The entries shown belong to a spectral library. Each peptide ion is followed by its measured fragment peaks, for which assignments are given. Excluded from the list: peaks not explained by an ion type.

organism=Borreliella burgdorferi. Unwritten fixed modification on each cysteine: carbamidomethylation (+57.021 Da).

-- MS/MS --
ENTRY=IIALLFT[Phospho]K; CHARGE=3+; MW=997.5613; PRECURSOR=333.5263
|m/z|rel. int.|assignment|
|---:|---:|---:|
|84.081|12|imm(K-NH3)|
|86.096|100|imm(L/I)|
|129.102|7|y1-H2O|
|147.113|3|y1|
|157.134|5|internal-IA-CO|
|185.128|2|internal-IA|
|199.181|8|a2|
|351.184|2|y5++|
|386.702|19|y6++|
|443.244|11|y7++|
|683.349|3|y5-H2O|
|684.335|4|y5-NH3|
|701.360|9|y5|
|754.385|5|y6-H2O|
|755.373|5|y6-NH3|
|772.397|25|y6|
Posterior probability: 0.90